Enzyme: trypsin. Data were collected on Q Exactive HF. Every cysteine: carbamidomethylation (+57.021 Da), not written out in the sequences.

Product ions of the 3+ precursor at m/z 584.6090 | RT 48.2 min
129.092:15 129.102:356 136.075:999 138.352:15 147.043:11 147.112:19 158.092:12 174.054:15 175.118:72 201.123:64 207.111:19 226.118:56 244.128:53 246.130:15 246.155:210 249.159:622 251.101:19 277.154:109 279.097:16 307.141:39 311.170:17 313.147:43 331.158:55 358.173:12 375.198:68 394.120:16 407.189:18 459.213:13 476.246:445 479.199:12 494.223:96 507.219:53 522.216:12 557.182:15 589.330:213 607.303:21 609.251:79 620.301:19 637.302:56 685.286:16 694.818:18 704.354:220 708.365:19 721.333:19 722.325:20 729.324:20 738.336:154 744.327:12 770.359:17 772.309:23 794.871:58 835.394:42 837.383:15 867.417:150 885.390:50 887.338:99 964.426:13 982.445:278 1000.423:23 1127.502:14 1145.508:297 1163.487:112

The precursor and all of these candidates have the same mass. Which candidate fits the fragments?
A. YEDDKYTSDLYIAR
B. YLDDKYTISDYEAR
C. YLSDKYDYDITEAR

Choice C, YLSDKYDYDITEAR. Matched b and y ions: 3 for A, 6 for B and 18 for C.

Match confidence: firm, 99%
Peak labels:
| m/z | ion |
|---|---|
| 136.075 | imm Y |
| 158.092 | y1-NH3 |
| 175.118 | y1 |
| 201.123 | internal-LS |
| 244.128 | internal-DK |
| 246.155 | y2 |
| 249.159 | a2 |
| 251.101 | internal-YD-CO |
| 277.154 | b2 |
| 279.097 | internal-YD |
| 313.147 | internal-SDK-H2O |
| 331.158 | internal-SDK |
| 358.173 | y3-NH3 |
| 375.198 | y3 |
| 407.189 | internal-DKY |
| 459.213 | y4-NH3 |
| 476.246 | y4 |
| 494.223 | internal-SDKY |
| 522.216 | internal-DKYD |
| 557.182 | internal-YDYD |
| 589.330 | y5 |
| 607.303 | b5 |
| 637.302 | y10++ |
| 694.818 | y11++ |
| 704.354 | y6 |
| 729.324 | y12-H2O++ |
| 738.336 | y12++ |
| 770.359 | b6 |
| 794.871 | y13++ |
| 867.417 | y7 |
| 885.390 | b7 |
| 964.426 | y8-H2O |
| 982.445 | y8 |
| 1127.502 | y9-H2O |
| 1145.508 | y9 |
| 1163.487 | b9 |